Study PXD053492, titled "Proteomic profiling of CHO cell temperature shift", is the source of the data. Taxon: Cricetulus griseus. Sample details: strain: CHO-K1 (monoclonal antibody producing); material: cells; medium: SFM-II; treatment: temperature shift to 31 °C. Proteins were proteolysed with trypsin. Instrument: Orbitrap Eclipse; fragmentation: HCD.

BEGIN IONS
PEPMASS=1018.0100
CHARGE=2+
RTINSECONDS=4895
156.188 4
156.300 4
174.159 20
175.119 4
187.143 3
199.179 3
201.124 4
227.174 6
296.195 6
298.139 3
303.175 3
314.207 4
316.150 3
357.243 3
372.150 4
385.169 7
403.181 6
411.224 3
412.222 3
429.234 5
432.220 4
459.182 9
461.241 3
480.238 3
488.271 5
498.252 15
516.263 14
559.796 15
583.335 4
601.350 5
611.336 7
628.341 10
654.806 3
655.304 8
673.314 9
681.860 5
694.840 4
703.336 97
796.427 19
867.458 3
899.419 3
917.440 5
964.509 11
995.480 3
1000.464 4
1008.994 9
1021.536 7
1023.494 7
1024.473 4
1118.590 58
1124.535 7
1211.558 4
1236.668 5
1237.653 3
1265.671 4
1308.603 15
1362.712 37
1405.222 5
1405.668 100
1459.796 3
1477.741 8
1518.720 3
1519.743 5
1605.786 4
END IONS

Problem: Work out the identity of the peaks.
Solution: 175.119 [y1], 303.175 [y3], 432.220 [y4], 628.341 [y6], 796.427 [y8], 867.458 [y9], 964.509 [y10], 1021.536 [y11], 1118.590 [y12], 559.796 [y12++], 1265.671 [y13], 1362.712 [y14], 681.860 [y14++], 1477.741 [y15], 1605.786 [y16], 673.314 [b7], 917.440 [b9], 412.222 [b5-H2O], 655.304 [b7-H2O], 899.419 [b9-H2O], 187.143 [a2], 1008.994 [precursor-H2O++], 372.150 [int. GAQD]

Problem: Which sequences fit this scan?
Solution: {"TLSGAQDPFPGPAPAPVEGAR": 0.99}

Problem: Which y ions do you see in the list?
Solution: y1, y3, y4, y6, y8, y9, y10, y11, y12, y13, y14, y15 and y16.

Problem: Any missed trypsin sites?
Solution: There are none.